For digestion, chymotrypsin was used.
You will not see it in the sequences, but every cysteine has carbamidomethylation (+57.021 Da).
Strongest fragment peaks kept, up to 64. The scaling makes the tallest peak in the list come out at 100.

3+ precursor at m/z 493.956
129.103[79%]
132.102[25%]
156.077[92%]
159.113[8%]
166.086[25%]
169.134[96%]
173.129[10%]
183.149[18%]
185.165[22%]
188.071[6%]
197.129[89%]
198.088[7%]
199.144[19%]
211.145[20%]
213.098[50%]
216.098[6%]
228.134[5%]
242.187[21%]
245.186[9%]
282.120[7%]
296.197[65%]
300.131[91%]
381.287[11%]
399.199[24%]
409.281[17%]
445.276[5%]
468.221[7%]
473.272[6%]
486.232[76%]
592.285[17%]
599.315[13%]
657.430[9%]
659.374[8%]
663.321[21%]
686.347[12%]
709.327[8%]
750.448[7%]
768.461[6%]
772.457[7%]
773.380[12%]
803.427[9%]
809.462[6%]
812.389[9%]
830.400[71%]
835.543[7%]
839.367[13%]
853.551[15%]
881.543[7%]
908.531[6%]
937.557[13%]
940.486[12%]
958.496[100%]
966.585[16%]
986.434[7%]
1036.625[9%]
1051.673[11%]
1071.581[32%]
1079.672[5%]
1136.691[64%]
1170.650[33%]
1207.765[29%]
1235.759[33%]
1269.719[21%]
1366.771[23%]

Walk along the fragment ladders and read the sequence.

The precursor at m/z 493.956, charge 3+, has a neutral mass of 1478.846 Da.

y series, C-terminal residue first, counted from water plus a proton (19.018):
y1 156.077: +137.059 = H
y2 213.098: +57.021 = G
y3 300.131: +87.033 = S
y4 399.199: +99.068 = V
y5 486.232: +87.033 = S
y6 599.315: +113.083 = L/I
y7 686.347: +87.032 = S
y8 773.380: +87.033 = S
y9 830.400: +57.020 = G
y10 958.496: +128.096 = K
y11 1071.581: +113.085 = L/I
y12 1170.650: +99.069 = V
y13 1269.719: +99.069 = V
y14 1366.771: +97.052 = P
MH+ - last y ion: 113.08 = L/I

b fragments, read from the N-terminus, starting with one proton (1.007):
b2 211.145: +210.138 = a gap consistent with L/I + P
b4 409.281: +198.136 = a mass that would fit V + V
b(n) 881.543: +472.262 = a gap (residues unknown)

IPVVIKGSSISVSGH, calculated mass 1478.846 Da, is the peptide that was matched. The ladders do not distinguish L from I.

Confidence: 0.99
Explained peaks:
156.077,y1
169.134,int. PV-CO
183.149,a2
197.129,int. PV
199.144,int. VV
211.145,b2
213.098,y2
242.187,int. IK
282.120,y3-H2O
296.197,int. PVV
300.131,y3
381.287,a4
399.199,y4
409.281,b4
468.221,y5-H2O
486.232,y5
599.315,y6
686.347,y7
773.380,y8
812.389,y9-H2O
830.400,y9
853.551,a9
881.543,b9
940.486,y10-H2O
958.496,y10
1071.581,y11
1170.650,y12
1269.719,y13
1366.771,y14